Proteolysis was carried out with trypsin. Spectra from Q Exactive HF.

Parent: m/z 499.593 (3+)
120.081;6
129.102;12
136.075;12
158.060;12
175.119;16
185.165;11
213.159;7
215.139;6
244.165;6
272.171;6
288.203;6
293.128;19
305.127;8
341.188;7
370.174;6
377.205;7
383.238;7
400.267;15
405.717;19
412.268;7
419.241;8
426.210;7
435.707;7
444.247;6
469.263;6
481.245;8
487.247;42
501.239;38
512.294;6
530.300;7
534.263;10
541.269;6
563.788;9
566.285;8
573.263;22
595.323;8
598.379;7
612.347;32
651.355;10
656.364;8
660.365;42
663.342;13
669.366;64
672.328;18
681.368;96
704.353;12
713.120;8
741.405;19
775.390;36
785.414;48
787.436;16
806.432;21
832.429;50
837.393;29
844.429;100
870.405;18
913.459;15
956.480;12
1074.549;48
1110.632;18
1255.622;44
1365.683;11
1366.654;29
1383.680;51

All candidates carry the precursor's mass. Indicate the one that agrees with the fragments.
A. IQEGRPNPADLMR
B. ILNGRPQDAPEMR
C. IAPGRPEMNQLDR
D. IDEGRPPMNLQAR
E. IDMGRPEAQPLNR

IQEGRPNPADLMR (A). Matches (b and y ions) = 8 for A, 2 for B, 2 for C, 2 for D and 4 for E.

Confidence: confident
Fragment matches: y1+ (175.12), y3+ (419.24), y8+ (913.46), y10++ (563.79), y11+ (1255.62), y12+ (1383.68), b6+ (681.37), b6++ (341.19), y12-NH3+ (1366.65)